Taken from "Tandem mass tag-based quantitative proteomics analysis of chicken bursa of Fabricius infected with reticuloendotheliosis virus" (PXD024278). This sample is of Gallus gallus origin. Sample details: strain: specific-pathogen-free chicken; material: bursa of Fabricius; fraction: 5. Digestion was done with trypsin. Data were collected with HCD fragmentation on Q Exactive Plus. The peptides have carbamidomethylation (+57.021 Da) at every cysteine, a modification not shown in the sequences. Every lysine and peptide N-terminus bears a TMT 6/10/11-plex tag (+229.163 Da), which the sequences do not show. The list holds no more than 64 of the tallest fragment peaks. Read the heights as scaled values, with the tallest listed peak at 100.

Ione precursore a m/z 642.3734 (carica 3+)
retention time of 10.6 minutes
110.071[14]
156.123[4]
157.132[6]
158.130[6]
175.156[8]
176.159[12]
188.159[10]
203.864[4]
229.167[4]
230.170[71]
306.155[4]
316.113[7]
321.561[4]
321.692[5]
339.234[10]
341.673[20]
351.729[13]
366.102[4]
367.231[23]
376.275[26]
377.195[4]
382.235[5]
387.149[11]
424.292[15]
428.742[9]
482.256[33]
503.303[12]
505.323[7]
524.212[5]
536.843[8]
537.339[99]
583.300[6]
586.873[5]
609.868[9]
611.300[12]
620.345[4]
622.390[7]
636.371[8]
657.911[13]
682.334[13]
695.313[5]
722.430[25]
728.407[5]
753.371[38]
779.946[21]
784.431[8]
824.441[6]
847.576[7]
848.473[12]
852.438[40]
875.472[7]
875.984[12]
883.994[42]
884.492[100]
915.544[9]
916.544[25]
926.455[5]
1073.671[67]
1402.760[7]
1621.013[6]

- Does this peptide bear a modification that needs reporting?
  No, nothing to report.

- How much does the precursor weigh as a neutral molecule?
  By the relation M = (m/z − 1.00728) × 3, M is 1924.098 Da.

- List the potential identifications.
  HDEAAVPENKK
Posterior probability: 99%

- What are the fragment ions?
  376.275  y1
847.576  y3
424.292  y3^2
1073.671  y5
537.339  y5^2
586.873  y6^2
622.390  y7^2
657.911  y8^2
722.430  y9^2
779.946  y10^2
367.231  b1
482.256  b2
611.300  b3
306.155  b3^2
682.334  b4
341.673  b4^2
753.371  b5
377.195  b5^2
852.438  b6
339.234  a1
583.300  a3
824.441  a6
636.371  prec-H2O^3
316.113  int. DEA
387.149  int. DEAA
110.071  imm H
230.170  intact tag

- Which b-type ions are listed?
  b1, b2, b3, b4, b5 and b6.

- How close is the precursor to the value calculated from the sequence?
  The calculated m/z comes out at 642.3735, for an error of -0.2 ppm.

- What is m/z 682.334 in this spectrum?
  The peak at m/z 682.334 is b4: the first 4 residues (HDEA), charge 1+.